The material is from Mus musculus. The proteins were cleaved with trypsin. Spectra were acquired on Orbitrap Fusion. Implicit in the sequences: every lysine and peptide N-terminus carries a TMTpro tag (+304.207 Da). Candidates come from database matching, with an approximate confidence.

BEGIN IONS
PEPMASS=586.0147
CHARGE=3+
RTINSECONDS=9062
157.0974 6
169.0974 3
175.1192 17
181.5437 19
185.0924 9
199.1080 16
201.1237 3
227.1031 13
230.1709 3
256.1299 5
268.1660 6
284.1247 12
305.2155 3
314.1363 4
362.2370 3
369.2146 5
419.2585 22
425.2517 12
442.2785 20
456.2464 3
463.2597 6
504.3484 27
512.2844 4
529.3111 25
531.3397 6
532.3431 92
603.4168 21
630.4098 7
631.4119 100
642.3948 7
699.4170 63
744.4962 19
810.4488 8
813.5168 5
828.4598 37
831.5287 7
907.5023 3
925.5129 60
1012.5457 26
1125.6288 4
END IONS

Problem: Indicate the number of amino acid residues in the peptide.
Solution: Residues: 15.

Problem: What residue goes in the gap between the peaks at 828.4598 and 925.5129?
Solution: Delta = 97.0531; match: proline (P) (residue mass 97.0528).

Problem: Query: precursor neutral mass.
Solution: 1755.022 Da, where the mass equals 3 times (m/z − 1.00728).

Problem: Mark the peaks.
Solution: 175.1192: y1 +R, 442.2785: y4 +PAV, 529.3111: y5 +S, 642.3948: y6 +L, 699.4170: y7 +G, 828.4598: y8 +E, 925.5129: y9 +P, 463.2597: y9++, 1012.5457: y10 +S, 1125.6288: y11 +I, 362.2370: b1 +G, 419.2585: b2 +G, 532.3431: b3 +L, 631.4119: b4 +V, 744.4962: b5 +I, 831.5287: b6 +S, 425.2517: y4-NH3, 512.2844: y5-NH3, 810.4488: y8-H2O, 907.5023: y9-H2O, 813.5168: b6-H2O, 504.3484: a3, 603.4168: a4, 157.0974: int. SP-CO, 169.0974: int. PA, 185.0924: int. SP, 199.1080: int. PE-CO, 201.1237: int. IS, 227.1031: int. PE, 256.1299: int. SPA, 268.1660: int. PAV, 284.1247: int. PEG, 314.1363: int. SPE, 369.2146: int. LSPA, 305.2155: cleaved tag

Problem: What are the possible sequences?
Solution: GGLVISPEGLSPAVR (0.99)

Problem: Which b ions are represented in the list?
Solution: b1, b2, b3, b4, b5 and b6.

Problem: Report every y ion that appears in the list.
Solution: y1, y4, y5, y6, y7, y8, y9, y10 and y11.